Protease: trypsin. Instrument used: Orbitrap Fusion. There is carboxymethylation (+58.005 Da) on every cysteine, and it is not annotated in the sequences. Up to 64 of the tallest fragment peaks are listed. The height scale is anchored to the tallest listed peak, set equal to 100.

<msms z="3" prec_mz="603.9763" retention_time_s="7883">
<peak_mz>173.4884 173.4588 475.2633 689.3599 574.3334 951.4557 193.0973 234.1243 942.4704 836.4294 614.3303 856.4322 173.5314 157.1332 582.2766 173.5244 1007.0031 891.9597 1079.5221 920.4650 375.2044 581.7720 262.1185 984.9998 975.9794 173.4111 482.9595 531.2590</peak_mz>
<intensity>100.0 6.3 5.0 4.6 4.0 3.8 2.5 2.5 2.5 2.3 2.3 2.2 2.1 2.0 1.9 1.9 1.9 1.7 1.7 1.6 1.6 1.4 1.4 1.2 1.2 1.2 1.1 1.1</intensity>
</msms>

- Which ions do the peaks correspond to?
  - 475.2633: y4
- 574.3334: y5
- 689.3599: y6
- 836.4294: y7
- 951.4557: y8
- 1079.5221: y9
- 262.1185: b2
- 375.2044: b3
- 531.2590: y9-H2O^2+
- 614.3303: b6-H2O
- 234.1243: a2

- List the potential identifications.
  NFLASVVQDFDVSVNR
Certainty: 99%

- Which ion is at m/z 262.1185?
  The peak at m/z 262.1185 belongs to b2, i.e. the first 2 residues (NF), charge 1+.